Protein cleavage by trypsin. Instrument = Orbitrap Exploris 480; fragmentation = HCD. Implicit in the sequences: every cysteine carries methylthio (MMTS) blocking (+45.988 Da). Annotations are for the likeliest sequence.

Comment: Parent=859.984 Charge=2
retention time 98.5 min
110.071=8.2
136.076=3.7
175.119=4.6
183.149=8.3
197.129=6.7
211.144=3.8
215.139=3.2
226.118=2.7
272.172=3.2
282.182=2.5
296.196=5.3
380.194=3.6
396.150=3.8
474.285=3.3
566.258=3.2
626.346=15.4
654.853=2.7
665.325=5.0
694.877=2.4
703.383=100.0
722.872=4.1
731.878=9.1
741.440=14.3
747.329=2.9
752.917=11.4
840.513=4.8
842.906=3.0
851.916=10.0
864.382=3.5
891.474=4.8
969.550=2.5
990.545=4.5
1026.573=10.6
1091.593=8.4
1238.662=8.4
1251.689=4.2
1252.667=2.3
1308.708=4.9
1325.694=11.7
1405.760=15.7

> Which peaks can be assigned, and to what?
  175.119 y1 +R
  474.285 y3 +WL
  741.440 y6 +PAV
  840.513 y7 +V
  969.550 y8 +E
  1026.573 y9 +G
  1251.689 y11 +PQ
  626.346 y11++
  1308.708 y12 +G
  654.853 y12++
  1405.760 y13 +P
  703.383 y13++
  752.917 y14++ +V
  215.139 b2 +IT
  197.129 b2-H2O
  296.196 b3-H2O
  226.118 PQ internal
  380.194 PGPQ internal
  566.258 PGPQGE internal

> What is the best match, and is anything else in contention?
ITVPGPQGEVPAVWLR, almost certain, 99%

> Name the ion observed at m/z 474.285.
That peak, m/z 474.285, is y3: the last 3 residues (WLR), charge 1+.

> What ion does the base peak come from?
At m/z 703.383 the ion is y13++, which denotes the last 13 residues (PGPQGEVPAVWLR), charge 2+.

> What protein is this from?
Epiplakin 1 (Eppk1, A0A8I6AHY5), residues 1202 to 1217.

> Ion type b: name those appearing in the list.
b2.